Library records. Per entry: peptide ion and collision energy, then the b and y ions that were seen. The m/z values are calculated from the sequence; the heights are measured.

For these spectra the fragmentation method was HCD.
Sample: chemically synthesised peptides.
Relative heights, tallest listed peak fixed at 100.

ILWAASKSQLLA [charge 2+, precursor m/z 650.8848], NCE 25
203.139 47 y2
227.175 62 b2
316.223 5 y3
413.255 33 b3
444.282 2 y4
484.292 38 b4
493.277 49 b9^2
531.314 2 y5
537.801 54 y10^2
549.819 49 b10^2
555.329 18 b5
594.343 3 y11^2
606.361 19 b11^2
642.361 13 b6
659.409 13 y6
746.441 43 y7
770.456 5 b7
817.478 75 y8
857.488 4 b8
888.515 70 y9
985.547 64 b9
1074.594 87 y10
1098.631 100 b10
1187.678 4 y11

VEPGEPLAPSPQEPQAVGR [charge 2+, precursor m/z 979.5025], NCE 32
175.119 2 y1
229.118 5 b2
232.140 11 y2
326.171 1 b3
331.209 3 y3
383.193 2 b4
402.246 2 y4
491.259 10 y9^2
512.235 5 b5
530.305 1 y5
534.775 1 y10^2
583.302 9 y11^2
609.288 1 b6
618.820 8 y12^2
627.357 24 y6
722.372 1 b7
723.889 13 y14^2
756.400 4 y7
793.409 5 b8
865.447 9 y17^2
884.458 1 y8
981.511 16 y9
1068.543 5 y10
1165.596 100 y11
1236.633 18 y12
1349.717 4 y13
1446.770 30 y14
1632.834 1 y16
1729.887 1 y17

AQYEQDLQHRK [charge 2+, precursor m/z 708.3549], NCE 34
200.103 100 b2
363.166 19 b3
440.273 35 y3
568.331 26 y4
608.807 28 y9^2
681.415 56 y5
796.442 46 y6
924.501 57 y7
1053.544 71 y8
1216.607 97 y9

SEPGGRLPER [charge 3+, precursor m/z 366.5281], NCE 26
175.119 6 y1
217.082 9 b2
364.214 1 y6^2
392.725 21 y7^2
397.711 1 b8^2
401.214 2 y3
441.251 100 y8^2
505.773 1 y9^2
514.298 1 y4

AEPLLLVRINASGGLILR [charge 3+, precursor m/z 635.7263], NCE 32
175.119 9 y1
201.087 12 b2
288.203 1 y2
298.140 2 b3
401.287 2 y3
411.224 2 b4
514.371 1 y4
524.308 2 b5
571.393 1 y5
585.359 7 y11^2
628.414 4 y6
634.893 23 y12^2
691.436 52 y13^2
715.446 4 y7
747.978 100 y14^2
786.483 3 y8
804.520 36 y15^2
853.046 59 y16^2
900.526 2 y9
1013.610 2 y10

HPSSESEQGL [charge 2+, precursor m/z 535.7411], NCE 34
132.102 75 y1
189.123 100 y2
235.119 89 b2
313.132 3 b6^2
317.182 11 y3
322.151 4 b3
377.654 6 b7^2
409.183 5 b4
441.683 2 b8^2
470.194 10 b9^2
538.226 33 b5
625.258 32 b6
754.300 51 b7
836.363 5 y8
882.359 31 b8
939.380 22 b9

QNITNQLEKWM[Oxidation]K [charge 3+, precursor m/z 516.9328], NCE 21
147.113 4 y1
243.109 6 b2
294.148 2 y2
304.665 3 y4^2
356.193 2 b3
369.186 4 y5^2
425.728 5 y6^2
457.241 1 b4
489.758 8 y7^2
546.779 41 y8^2
597.303 100 y9^2
608.323 2 y4
653.845 33 y10^2
710.866 9 y11^2
737.365 2 y5

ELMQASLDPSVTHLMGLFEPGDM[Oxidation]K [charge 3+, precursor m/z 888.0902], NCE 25
147.113 4 y1
243.134 45 b2
294.148 20 y2
374.174 16 b3
409.175 3 y3
502.233 17 b4
563.249 42 y5
573.270 25 b5
660.302 6 b6
692.292 6 y6
695.828 5 y12^2
773.386 6 b7
827.402 9 b15^2
855.913 8 b16^2
945.442 57 y17^2
985.466 23 b9
1001.984 29 y18^2
1009.466 14 y9
1045.500 100 y19^2
1081.019 84 y20^2
1140.506 6 y10
1145.048 21 y21^2
1210.568 19 y22^2
1253.590 6 y11

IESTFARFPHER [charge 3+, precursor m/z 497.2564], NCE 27
175.119 3 y1
243.134 13 b2
269.640 1 y4^2
330.166 1 b3
421.225 1 y6^2
456.744 2 y7^2
530.278 5 y8^2
538.273 1 y4
580.802 7 y9^2
624.318 100 y10^2
685.342 1 y5
688.839 57 y11^2

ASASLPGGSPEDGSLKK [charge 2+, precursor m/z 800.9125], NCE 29
147.113 2 y1
159.076 3 b2
230.114 1 b3
275.208 1 y2
317.146 11 b4
430.230 6 b5
509.264 1 y10^2
532.345 7 y5
586.301 39 y12^2
642.843 7 y13^2
647.372 2 y6
686.359 2 y14^2
721.878 1 y15^2
765.394 1 y16^2
873.468 8 y8
960.500 2 y9
1017.521 3 y10
1074.543 7 y11
1171.595 100 y12
1284.679 2 y13
1371.711 1 y14

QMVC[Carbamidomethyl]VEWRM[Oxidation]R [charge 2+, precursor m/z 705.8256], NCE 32
175.119 72 y1
260.106 100 b2
322.154 11 y2
359.175 69 b3
519.205 14 b4
526.742 13 y7^2
576.276 8 y8^2
618.274 13 b5
641.796 12 y9^2
664.335 30 y4
747.316 13 b6
793.377 6 y5
1052.476 12 y7
1089.497 15 b8
1151.545 5 y8
1236.532 12 b9

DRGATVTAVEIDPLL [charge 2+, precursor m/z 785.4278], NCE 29
132.102 1 y1
245.186 11 y2
272.135 1 b2
342.239 97 y3
351.182 1 b7^2
386.701 7 b8^2
400.194 2 b4
436.235 15 b9^2
457.266 22 y4
500.757 15 b10^2
557.299 4 b11^2
570.350 2 y5
600.310 13 b6
614.812 5 b12^2
663.338 10 b13^2
699.392 2 y6
701.358 7 b7
719.880 1 b14^2
772.395 20 b8
798.461 1 y7
871.463 32 b9
970.546 1 y9
1000.506 33 b10
1113.590 30 b11
1228.617 100 b12
1325.670 1 b13
1438.754 2 b14